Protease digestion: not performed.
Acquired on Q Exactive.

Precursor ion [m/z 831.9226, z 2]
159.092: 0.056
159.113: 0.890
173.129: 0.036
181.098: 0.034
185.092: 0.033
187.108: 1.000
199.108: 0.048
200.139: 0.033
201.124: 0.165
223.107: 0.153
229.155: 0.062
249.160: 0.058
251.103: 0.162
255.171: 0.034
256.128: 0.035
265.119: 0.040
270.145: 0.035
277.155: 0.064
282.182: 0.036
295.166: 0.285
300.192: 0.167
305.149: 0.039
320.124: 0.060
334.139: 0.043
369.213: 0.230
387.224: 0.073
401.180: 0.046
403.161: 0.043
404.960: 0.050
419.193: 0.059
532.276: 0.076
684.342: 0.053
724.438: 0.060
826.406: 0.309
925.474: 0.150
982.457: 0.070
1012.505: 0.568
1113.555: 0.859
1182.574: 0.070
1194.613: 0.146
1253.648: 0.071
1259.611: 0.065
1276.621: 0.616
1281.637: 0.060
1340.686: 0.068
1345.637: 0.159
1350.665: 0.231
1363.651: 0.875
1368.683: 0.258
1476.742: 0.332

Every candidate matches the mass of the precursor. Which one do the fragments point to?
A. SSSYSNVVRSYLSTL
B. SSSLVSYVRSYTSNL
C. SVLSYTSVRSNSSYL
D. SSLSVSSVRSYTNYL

C.

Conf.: high, 99%
Annotated peaks: 295.166: y2, 826.406: y7, 925.474: y8, 1012.505: y9, 1113.555: y10, 1276.621: y11, 1363.651: y12, 1476.742: y13, 187.108: b2, 300.192: b3, 387.224: b4, 1194.613: b11, 1281.637: b12, 1368.683: b13, 277.155: y2-H2O, 1345.637: y12-H2O, 282.182: b3-H2O, 369.213: b4-H2O, 532.276: b5-H2O, 1350.665: b13-H2O, 159.113: a2, 1253.648: a12, 1340.686: a13, 173.129: internal LS-CO, 201.124: internal LS, 223.107: internal SY-CO, 251.103: internal SY, 265.119: internal YT